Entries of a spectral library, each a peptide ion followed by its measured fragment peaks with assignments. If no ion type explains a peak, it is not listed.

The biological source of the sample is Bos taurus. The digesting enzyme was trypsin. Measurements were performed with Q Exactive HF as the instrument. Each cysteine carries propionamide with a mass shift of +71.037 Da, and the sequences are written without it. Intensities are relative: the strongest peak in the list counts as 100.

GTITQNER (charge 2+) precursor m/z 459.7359
86.097 (100%)[immonium L/I] 647.309 (38%)[y5] 215.139 (24%)[int TI] 175.119 (16%)[y1] 546.261 (15%)[y4] 254.150 (10%)[b3-H2O] 159.076 (10%)[b2] 418.204 (9%)[y3] 131.081 (9%)[a2] 74.061 (7%)[immonium T]
84.045 (7%)[immonium E-H2O] 187.144 (6%)[int TI-CO] 102.055 (5%)[immonium E] 760.396 (5%)[y6] 244.165 (4%)[a3] 380.704 (4%)[y6 2+] 373.211 (4%)[b4] 101.071 (3%)[immonium Q] 450.729 (3%)[precursor-H2O 2+] 529.236 (3%)[y4-NH3]
324.159 (3%)[y5 2+] 401.182 (3%)[y3-NH3] 141.066 (3%)[b2-H2O] 158.092 (2%)[y1-NH3]
Match probability: 99%

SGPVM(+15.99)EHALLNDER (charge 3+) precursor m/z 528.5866
304.159 (100%)[y2] 646.315 (60%)[y5] 175.118 (58%)[y1] 759.405 (42%)[y6] 671.825 (38%)[y11 2+] 533.233 (37%)[y4] 145.061 (33%)[b2] 110.072 (32%)[immonium H] 480.570 (31%)[y12 3+] 720.850 (30%)[y12 2+ 13C]
622.284 (25%)[y10 2+] 720.352 (24%)[y12 2+] 688.354 (24%)[y12-CH4SO 2+] 117.066 (23%)[a2] 830.439 (17%)[y7] 419.191 (14%)[y3]
Match probability: 99%

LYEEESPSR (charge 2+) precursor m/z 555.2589
86.097 (100%)[immonium L/I] 249.159 (96%)[a2] 136.075 (82%)[immonium Y] 833.368 (61%)[y7] 704.320 (44%)[y6] 175.118 (43%)[y1] 446.234 (23%)[y4] 359.204 (21%)[y3] 575.279 (19%)[y5] 277.153 (19%)[b2]
815.349 (18%)[y7-H2O] 84.045 (11%)[immonium E-H2O]
Match probability: 99%

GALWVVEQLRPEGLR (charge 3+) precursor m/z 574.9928
648.374 (100%)[y11 2+] 741.414 (72%)[y12 2+] 598.840 (56%)[y10 2+] 159.092 (33%)[immonium W] 175.119 (14%)[y1] 549.305 (12%)[y9 2+] 242.150 (12%)[b3] 571.320 (10%)[y5] 484.784 (9%)[y8 2+] 272.174 (8%)[int LW-CO]
428.228 (8%)[b4] 345.225 (8%)[y3] 300.171 (7%)[int LW] 258.161 (6%)[int WV-CO] 797.956 (6%)[y13 2+] 951.538 (5%)[y8-NH3] 400.232 (4%)[a4] 286.155 (3%)[int WV] 732.901 (3%)[y12-NH3 2+] 1080.577 (3%)[y9-NH3]
710.391 (3%)[y6-NH3] 129.066 (3%)[b2] 476.276 (2%)[y8-NH3 2+] 420.753 (2%)[y7 2+] 527.295 (2%)[b5] 364.212 (2%)[y6 2+] 639.864 (2%)[y11-NH3 2+] 823.477 (2%)[y7-NH3]
Match probability: 99%

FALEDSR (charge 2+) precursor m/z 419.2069
175.119 (100%)[y1] 86.097 (30%)[immonium L/I] 120.081 (19%)[immonium F] 158.092 (9%)[y1-NH3] 262.153 (5%)[y2] 84.045 (5%)[immonium E-H2O] 191.118 (5%)[a2] 219.112 (4%)[b2] 377.177 (4%)[y3] 619.309 (4%)[y5]
88.040 (3%)[immonium D] 112.087 (3%)[immonium R-NH3] 102.055 (3%)[immonium E] 506.218 (3%)[y4]
Match probability: 98%

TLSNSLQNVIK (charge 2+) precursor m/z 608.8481
187.144 (100%)[a2] 86.097 (39%)[immonium L/I] 215.138 (34%)[b2] 1002.558 (21%)[y9] 147.112 (16%)[y1] 129.102 (10%)[y1-H2O] 84.081 (8%)[immonium K-NH3] 101.071 (8%)[immonium Q] 260.198 (7%)[y2] 201.124 (6%)[int LS]
84.045 (6%)[immonium Q-NH3] 130.087 (6%)[y1-NH3] 801.479 (6%)[y7] 601.369 (5%)[y5] 202.082 (5%)[int SN] 173.129 (4%)[int LS-CO] 915.529 (4%)[y8] 714.445 (3%)[y6] 289.114 (3%)[int SNS] 985.535 (3%)[y9-NH3]
473.303 (3%)[y4]
Match probability: 99%